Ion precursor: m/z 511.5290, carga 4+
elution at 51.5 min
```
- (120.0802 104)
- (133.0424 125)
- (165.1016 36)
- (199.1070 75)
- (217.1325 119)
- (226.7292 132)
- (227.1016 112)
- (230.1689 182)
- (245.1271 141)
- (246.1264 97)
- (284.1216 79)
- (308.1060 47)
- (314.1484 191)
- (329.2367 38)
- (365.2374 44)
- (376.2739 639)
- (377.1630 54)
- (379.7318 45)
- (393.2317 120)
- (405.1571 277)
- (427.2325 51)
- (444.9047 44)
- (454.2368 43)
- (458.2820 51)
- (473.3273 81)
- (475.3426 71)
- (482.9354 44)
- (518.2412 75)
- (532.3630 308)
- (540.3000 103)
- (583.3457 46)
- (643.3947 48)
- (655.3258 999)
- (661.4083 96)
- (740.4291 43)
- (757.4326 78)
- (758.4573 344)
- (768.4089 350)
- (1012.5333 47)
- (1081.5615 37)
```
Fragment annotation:
y1 +K(+229.16): 376.2739
y2 +V: 475.3426
y3 +G: 532.3630
y4 +E: 661.4083
y5 +P: 758.4573
y5(2+): 379.7318
b1 +(+229.16)-Y: 393.2317
b2 +F: 540.3000
b3 +D: 655.3258
b4 +L: 768.4089
b6 +PF: 1012.5333
y4-18: 643.3947
a1: 365.2374
internal PE-28: 199.1070
internal PF-28: 217.1325
internal PE: 227.1016
internal PF: 245.1271
internal PEG: 284.1216
internal FC(+57.02): 308.1060
internal PFC(+57.02): 405.1571
internal LPFC(+57.02): 518.2412
imm(F): 120.0802
imm(C(cam)): 133.0424
tag ion: 230.1689
Proposed sequence: (+229.16)-YFDLPFC(+57.02)IPEGVK(+229.16)
Certainty: high, 99%
Molecular formula: C92[13C]8H149N17[15N]2O24S
Monoisotopic mass: 2042.0953 Da
Precursor mass error: -4.1 ppm

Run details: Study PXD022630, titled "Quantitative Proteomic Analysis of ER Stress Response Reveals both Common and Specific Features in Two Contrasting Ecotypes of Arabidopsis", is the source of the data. The origin of the sample is Arabidopsis thaliana. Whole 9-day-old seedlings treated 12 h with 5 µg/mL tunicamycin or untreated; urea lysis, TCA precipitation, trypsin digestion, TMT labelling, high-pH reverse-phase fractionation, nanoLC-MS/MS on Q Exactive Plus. The enzyme used for digestion was trypsin. Which fragmentation method? HCD.